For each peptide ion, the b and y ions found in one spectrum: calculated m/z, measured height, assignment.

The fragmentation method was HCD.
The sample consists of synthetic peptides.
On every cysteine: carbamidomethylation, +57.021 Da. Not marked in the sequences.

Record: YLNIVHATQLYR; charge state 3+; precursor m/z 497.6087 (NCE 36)
(175.1190,0.19) <y1>,
(277.1547,0.12) <b2>,
(338.1823,0.08) <y2>,
(391.1976,0.07) <b3>,
(444.7379,0.67) <y7^2>,
(451.2664,0.10) <y3>,
(494.2722,0.16) <y8^2>,
(504.2816,0.01) <b4>,
(550.8142,0.02) <y9^2>,
(579.3250,0.12) <y4>,
(607.8356,0.08) <y10^2>,
(664.3777,0.05) <y11^2>,
(680.3726,0.49) <y5>,
(751.4097,0.99) <y6>,
(888.4686,1.00) <y7>,
(987.5370,0.44) <y8>,
(1100.6211,0.04) <y9>,
(1214.6641,0.02) <y10>

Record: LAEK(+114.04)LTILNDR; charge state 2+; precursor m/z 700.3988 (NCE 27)
(185.1284,0.15) <b2>,
(290.1459,0.08) <y2>,
(314.1711,0.07) <b3>,
(404.1888,0.25) <y3>,
(442.2660,0.01) <b7^2>,
(517.2729,0.55) <y4>,
(543.8170,0.22) <y8^2>,
(556.3090,0.31) <b4>,
(608.3382,0.45) <y9^2>,
(630.3569,0.35) <y5>,
(643.8568,0.37) <y10^2>,
(669.3930,0.37) <b5>,
(731.4046,1.00) <y6>,
(770.4407,0.13) <b6>,
(844.4887,0.80) <y7>,
(883.5247,0.17) <b7>,
(996.6088,0.08) <b8>,
(1086.6266,0.20) <y8>,
(1110.6517,0.02) <b9>,
(1215.6692,0.12) <y9>,
(1225.6787,0.03) <b10>,
(1286.7063,0.02) <y10>

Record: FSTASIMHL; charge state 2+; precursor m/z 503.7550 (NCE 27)
(132.1019,0.25) <y1>,
(235.1077,0.42) <b2>,
(269.1608,0.50) <y2>,
(336.1554,0.03) <b3>,
(386.7047,0.05) <y7^2>,
(400.2013,0.28) <y3>,
(407.1925,0.01) <b4>,
(513.2853,0.12) <y4>,
(600.3174,0.79) <y5>,
(671.3545,0.53) <y6>,
(772.4022,1.00) <y7>,
(859.4342,0.57) <y8>

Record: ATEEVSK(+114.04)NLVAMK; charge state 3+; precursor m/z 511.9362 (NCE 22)
(147.1128,0.11) <y1>,
(173.0921,0.33) <b2>,
(278.1533,0.07) <y2>,
(349.1904,0.26) <y3>,
(431.1772,0.07) <b4>,
(448.2588,0.34) <y4>,
(459.2655,0.07) <y7^2>,
(487.2329,0.04) <b8^2>,
(502.7815,0.25) <y8^2>,
(530.2457,0.11) <b5>,
(543.7749,0.06) <b9^2>,
(552.3157,0.20) <y9^2>,
(561.3429,0.10) <y5>,
(616.8370,0.21) <y10^2>,
(675.3858,0.25) <y6>,
(681.3583,1.00) <y11^2>,
(731.8821,0.39) <y12^2>,
(917.5237,0.03) <y7>,
(973.4585,0.03) <b8>,
(1004.5557,0.07) <y8>

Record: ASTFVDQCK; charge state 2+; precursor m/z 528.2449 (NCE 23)
(147.1128,0.14) <y1>,
(159.0764,0.16) <b2>,
(260.1241,0.05) <b3>,
(307.1435,0.08) <y2>,
(398.6866,0.12) <y6^2>,
(407.1925,0.08) <b4>,
(435.2020,0.08) <y3>,
(449.2104,0.53) <y7^2>,
(492.7264,0.11) <y8^2>,
(506.2609,0.08) <b5>,
(550.2290,0.71) <y4>,
(649.2974,1.00) <y5>,
(796.3658,0.82) <y6>,
(897.4135,0.47) <y7>,
(984.4455,0.09) <y8>

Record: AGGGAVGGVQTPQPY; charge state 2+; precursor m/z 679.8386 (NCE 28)
(182.0812,0.06) <y1>,
(186.0873,0.01) <b3>,
(243.1088,0.02) <b4>,
(279.1339,1.00) <y2>,
(314.1459,0.07) <b5>,
(413.2143,0.06) <b6>,
(470.2358,0.02) <b7>,
(504.2453,0.10) <y4>,
(527.2573,0.03) <b8>,
(605.2930,0.05) <y5>,
(626.3256,0.06) <b9>,
(754.3842,0.05) <b10>,
(855.4319,0.13) <b11>,
(946.4629,0.02) <y9>,
(952.4847,0.02) <b12>,
(1045.5312,0.02) <y10>,
(1080.5432,0.18) <b13>

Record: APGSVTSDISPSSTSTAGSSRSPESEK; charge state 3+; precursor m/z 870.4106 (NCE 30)
(147.1128,0.09) <y1>,
(169.0972,0.15) <b2>,
(226.1186,0.14) <b3>,
(276.1554,0.05) <y2>,
(295.1450,0.15) <y5^2>,
(313.1506,0.22) <b4>,
(363.1874,0.16) <y3>,
(412.2191,0.29) <b5>,
(513.2667,0.10) <b6>,
(532.2543,0.06) <y10^2>,
(567.7729,0.03) <y11^2>,
(589.2828,0.07) <y5>,
(600.2988,0.05) <b7>,
(618.2968,0.06) <y12^2>,
(661.8127,0.03) <y13^2>,
(676.3148,0.05) <y6>,
(712.3366,0.05) <y14^2>,
(715.3257,0.16) <b8>,
(755.8526,0.05) <y15^2>,
(828.4098,0.14) <b9>,
(832.4159,0.02) <y7>,
(847.8950,0.67) <y17^2>,
(891.4110,0.78) <y18^2>,
(915.4418,0.15) <b10>,
(919.4479,0.06) <y8>,
(947.9531,0.35) <y19^2>,
(967.4585,0.03) <b21^2>,
(1005.4666,0.23) <y20^2>,
(1006.4800,0.22) <y9>,
(1048.9825,0.53) <y21^2>,
(1063.5015,0.22) <y10>,
(1099.5266,1.00) <b12>,
(1124.0222,0.03) <b24^2>,
(1134.5386,0.13) <y11>,
(1149.0406,0.22) <y23^2>,
(1192.5566,0.09) <y24^2>,
(1221.0674,0.27) <y25^2>,
(1235.5862,0.07) <y12>,
(1269.5938,0.02) <y26^2>,
(1322.6183,0.08) <y13>,
(1423.6659,0.03) <y14>,
(1510.6980,0.02) <y15>,
(1694.7827,0.06) <y17>,
(1781.8148,0.02) <y18>

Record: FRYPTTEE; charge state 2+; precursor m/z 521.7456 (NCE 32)
(148.0604,1.00) <y1>,
(277.1030,0.10) <y2>,
(304.1768,0.39) <b2>,
(333.1739,0.02) <b5^2>,
(378.1507,0.06) <y3>,
(467.2401,0.39) <b3>,
(564.2929,0.04) <b4>,
(576.2512,0.07) <y5>,
(665.3406,0.55) <b5>,
(766.3882,0.61) <b6>,
(895.4308,0.78) <b7>

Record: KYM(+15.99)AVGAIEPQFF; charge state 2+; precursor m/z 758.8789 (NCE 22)
(166.0863,0.08) <y1>,
(313.1547,0.43) <y2>,
(425.7282,0.02) <b8^2>,
(439.2010,0.04) <b3>,
(441.2133,0.04) <y3>,
(490.2495,0.02) <b9^2>,
(510.2381,0.05) <b4>,
(538.2660,1.00) <y4>,
(538.7759,0.01) <b10^2>,
(602.8052,0.19) <b11^2>,
(609.3065,0.25) <b5>,
(666.3279,0.03) <b6>,
(667.3086,0.20) <y5>,
(676.3394,0.45) <b12^2>,
(737.3651,0.11) <b7>,
(780.3926,0.03) <y6>,
(850.4492,0.30) <b8>,
(908.4512,0.10) <y8>,
(979.4918,0.98) <b9>,
(1007.5197,0.02) <y9>,
(1076.5444,0.02) <b10>,
(1078.5568,0.02) <y10>,
(1204.6030,0.34) <b11>

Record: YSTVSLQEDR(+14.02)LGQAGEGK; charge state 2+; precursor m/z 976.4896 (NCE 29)
(204.1343,0.68) <y2>,
(352.1503,0.13) <b3>,
(390.1983,0.51) <y4>,
(461.2354,0.67) <y5>,
(646.3155,0.42) <y7>,
(651.3348,0.21) <b6>,
(707.8679,0.14) <y13^2>,
(751.3839,0.96) <y14^2>,
(759.3995,0.15) <y8>,
(800.9181,0.50) <y15^2>,
(851.4420,0.83) <y16^2>,
(894.9579,0.45) <y17^2>,
(929.5163,0.66) <y9>,
(1044.5432,0.23) <y10>,
(1173.5858,0.51) <y11>,
(1301.6444,0.91) <y12>,
(1306.6637,0.17) <b11>,
(1363.6852,0.21) <b12>,
(1414.7285,0.25) <y13>,
(1491.7438,0.26) <b13>,
(1501.7605,1.00) <y14>,
(1748.8450,0.19) <b16>

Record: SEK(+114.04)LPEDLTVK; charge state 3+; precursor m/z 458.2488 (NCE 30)
(147.1128,0.23) <y1>,
(217.0819,0.23) <b2>,
(230.1135,0.09) <b3^2>,
(246.1812,0.08) <y2>,
(347.2289,0.17) <y3>,
(401.2213,0.69) <y7^2>,
(457.7633,0.05) <y8^2>,
(459.2198,0.58) <b3>,
(460.3130,0.15) <y4>,
(572.3038,0.27) <b4>,
(575.3399,0.41) <y5>,
(578.8323,0.03) <y9^2>,
(704.3825,0.34) <y6>,
(801.4352,1.00) <y7>,
(914.5193,0.04) <y8>

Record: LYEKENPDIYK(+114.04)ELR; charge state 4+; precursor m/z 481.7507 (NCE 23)
(175.1190,0.05) <y1>,
(277.1547,0.12) <b2>,
(288.2030,0.11) <y2>,
(330.1954,0.08) <y4^2>,
(383.2084,0.09) <y8^3>,
(406.1973,0.03) <b3>,
(411.7271,0.11) <y5^2>,
(417.2456,0.24) <y3>,
(468.2691,0.13) <y6^2>,
(495.2324,0.14) <b8^2>,
(503.2524,0.05) <b11^3>,
(506.9352,0.03) <y11^3>,
(549.9494,0.41) <y12^3>,
(551.7744,0.04) <b9^2>,
(574.3090,0.16) <y8^2>,
(604.3038,1.00) <y13^3>,
(659.3835,0.16) <y4>,
(759.8992,0.06) <y11^2>,
(777.3777,0.03) <b6>,
(822.4468,0.13) <y5>,
(824.4205,0.02) <y12^2>,
(935.5309,0.04) <y6>,
(989.4575,0.11) <b8>,
(1102.5415,0.04) <b9>

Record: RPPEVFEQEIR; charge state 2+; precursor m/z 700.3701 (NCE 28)
(254.1611,0.12) <b2>,
(288.2030,1.00) <y2>,
(480.2565,0.11) <b4>,
(545.3042,0.18) <y4>,
(556.7722,0.07) <b9^2>,
(573.7931,0.02) <y9^2>,
(579.3250,0.05) <b5>,
(622.3195,0.41) <y10^2>,
(726.3933,0.06) <b6>,
(821.4152,0.03) <y6>,
(855.4359,0.23) <b7>,
(920.4836,0.10) <y7>,
(983.4945,0.09) <b8>,
(1049.5262,0.02) <y8>,
(1112.5371,0.84) <b9>,
(1146.5790,0.19) <y9>,
(1225.6212,0.15) <b10>,
(1243.6317,0.52) <y10>